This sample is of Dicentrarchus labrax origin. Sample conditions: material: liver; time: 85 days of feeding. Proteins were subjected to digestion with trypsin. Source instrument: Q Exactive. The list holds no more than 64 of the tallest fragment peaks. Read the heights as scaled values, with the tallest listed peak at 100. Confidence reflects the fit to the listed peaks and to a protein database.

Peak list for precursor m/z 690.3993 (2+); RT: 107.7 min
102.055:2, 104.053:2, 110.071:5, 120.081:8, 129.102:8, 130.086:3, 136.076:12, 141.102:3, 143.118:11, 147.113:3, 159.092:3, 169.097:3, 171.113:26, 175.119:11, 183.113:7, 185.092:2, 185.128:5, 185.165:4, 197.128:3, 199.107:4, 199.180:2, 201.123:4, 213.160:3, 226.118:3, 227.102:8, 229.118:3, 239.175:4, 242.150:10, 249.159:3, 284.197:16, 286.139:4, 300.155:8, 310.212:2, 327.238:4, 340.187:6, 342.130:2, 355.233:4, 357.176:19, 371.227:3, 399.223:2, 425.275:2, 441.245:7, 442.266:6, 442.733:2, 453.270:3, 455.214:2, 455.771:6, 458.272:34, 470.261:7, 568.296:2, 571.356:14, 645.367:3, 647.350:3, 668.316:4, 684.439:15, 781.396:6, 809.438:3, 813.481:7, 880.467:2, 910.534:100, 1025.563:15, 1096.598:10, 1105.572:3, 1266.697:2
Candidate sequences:
#1 IGLADPELLPSVR - 99%
Modified residues: none; Theoretical neutral mass: 1378.7820 Da; Bond coverage: 10 of 12; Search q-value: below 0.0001; Neutral mass: 1378.784 Da; Residues whose order the peaks leave open: P10-V12
Peak assignments: 102.055 [Imm-E], 143.118 [a2], 171.113 [b2], 175.119 [y1], 185.092 [internal PS], 185.128 [internal LA], 199.107 [internal PE-CO], 227.102 [internal PE], 242.150 [internal GLA], 284.197 [b3], 300.155 [internal LAD], 327.238 [a4], 340.187 [internal PEL], 342.130 [internal DPE], 355.233 [b4], 357.176 [internal GLAD], 441.245 [y4-NH3], 442.266 [a5], 453.270 [internal PELL], 455.214 [internal DPEL], 455.771 [y8++], 458.272 [y4], 470.261 [b5], 571.356 [y5], 684.439 [y6], 809.438 [b8], 813.481 [y7], 910.534 [y8], 1025.563 [y9], 1096.598 [y10], 1266.697 [y12]